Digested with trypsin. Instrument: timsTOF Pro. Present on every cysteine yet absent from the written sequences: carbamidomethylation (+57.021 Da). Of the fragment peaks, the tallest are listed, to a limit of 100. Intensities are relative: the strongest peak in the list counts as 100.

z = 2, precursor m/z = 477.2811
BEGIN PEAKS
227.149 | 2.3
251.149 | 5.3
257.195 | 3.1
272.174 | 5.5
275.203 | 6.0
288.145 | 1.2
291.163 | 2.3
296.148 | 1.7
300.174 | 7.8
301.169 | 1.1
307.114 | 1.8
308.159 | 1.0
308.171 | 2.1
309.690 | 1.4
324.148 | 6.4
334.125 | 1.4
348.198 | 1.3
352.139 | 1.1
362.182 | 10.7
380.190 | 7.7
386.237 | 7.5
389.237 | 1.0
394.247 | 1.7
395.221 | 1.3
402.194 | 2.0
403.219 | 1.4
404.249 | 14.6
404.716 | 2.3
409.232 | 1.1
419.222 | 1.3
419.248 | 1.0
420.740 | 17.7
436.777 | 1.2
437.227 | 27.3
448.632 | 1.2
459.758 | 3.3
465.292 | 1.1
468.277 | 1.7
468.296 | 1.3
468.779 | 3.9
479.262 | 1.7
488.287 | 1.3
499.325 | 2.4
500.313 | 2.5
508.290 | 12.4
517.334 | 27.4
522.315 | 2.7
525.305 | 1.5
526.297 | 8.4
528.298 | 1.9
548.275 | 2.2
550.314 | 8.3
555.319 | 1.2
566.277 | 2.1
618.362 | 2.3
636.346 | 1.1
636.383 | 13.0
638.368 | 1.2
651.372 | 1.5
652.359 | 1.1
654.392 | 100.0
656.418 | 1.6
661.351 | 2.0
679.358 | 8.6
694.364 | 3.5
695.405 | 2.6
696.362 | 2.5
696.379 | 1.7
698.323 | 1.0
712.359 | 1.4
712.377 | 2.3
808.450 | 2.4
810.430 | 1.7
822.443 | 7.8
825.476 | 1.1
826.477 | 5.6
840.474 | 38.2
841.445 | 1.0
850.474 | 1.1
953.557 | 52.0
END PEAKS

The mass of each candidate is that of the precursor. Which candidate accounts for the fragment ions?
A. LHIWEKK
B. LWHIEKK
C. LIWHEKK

The answer is B.

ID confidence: secure, 98%
Identified fragments: 251.149 [internal-HI]; 257.195 [y2-H2O]; 272.174 [a2]; 275.203 [y2]; 296.148 [internal-WH-CO]; 300.174 [b2]; 324.148 [internal-WH]; 362.182 [internal-HIE-H2O]; 380.190 [internal-HIE]; 386.237 [y3-H2O]; 395.221 [b6-H2O²⁺]; 404.249 [y3]; 409.232 [a3]; 419.222 [b3-H2O]; 420.740 [y6²⁺]; 437.227 [b3]; 468.277 [precursor-H2O²⁺]; 499.325 [y4-H2O]; 500.313 [y4-NH3]; 508.290 [internal-HIEK]; 517.334 [y4]; 522.315 [a4]; 550.314 [b4]; 636.383 [y5-H2O]; 654.392 [y5]; 661.351 [b5-H2O]; 679.358 [b5]; 840.474 [y6]; 953.557 [precursor]